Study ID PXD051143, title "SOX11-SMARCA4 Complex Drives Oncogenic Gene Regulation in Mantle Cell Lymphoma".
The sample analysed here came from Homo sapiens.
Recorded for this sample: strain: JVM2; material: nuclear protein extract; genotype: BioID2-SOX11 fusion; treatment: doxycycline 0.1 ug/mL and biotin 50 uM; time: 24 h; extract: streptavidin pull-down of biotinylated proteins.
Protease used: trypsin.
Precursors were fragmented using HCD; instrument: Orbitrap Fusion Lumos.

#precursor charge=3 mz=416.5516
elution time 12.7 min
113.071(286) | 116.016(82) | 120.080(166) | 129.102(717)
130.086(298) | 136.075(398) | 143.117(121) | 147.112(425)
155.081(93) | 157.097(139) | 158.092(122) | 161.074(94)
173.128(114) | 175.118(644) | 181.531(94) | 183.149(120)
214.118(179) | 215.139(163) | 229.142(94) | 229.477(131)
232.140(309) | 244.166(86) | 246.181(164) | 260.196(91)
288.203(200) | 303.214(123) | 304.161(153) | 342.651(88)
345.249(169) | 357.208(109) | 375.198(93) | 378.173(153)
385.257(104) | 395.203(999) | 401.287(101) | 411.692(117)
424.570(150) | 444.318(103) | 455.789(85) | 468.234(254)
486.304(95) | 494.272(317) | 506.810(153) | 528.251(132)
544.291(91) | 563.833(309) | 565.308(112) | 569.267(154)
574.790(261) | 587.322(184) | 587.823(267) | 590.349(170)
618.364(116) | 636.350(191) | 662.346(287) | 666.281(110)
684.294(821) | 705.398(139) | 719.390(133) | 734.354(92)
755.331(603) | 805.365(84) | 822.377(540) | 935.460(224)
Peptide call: VGGVLC[+57.0215]TEEKR (99%)
Mass error: -0.8 ppm
Backbone bonds with an ion: 8 of 10
Source protein: Ubinuclein-1 (UBN1, Q9NPG3)
Precursor neutral mass: 1246.633 Da
Order taken from the database: T7-E9
Fragment matches: 129.102 (a2) | 157.097 (b2) | 158.092 (y1-NH3) | 175.118 (y1) | 214.118 (b3) | 303.214 (y2) | 411.692 (y6++) | 468.234 (y7++) | 574.790 (y10++) | 662.346 (y5) | 822.377 (y6) | 935.460 (y7)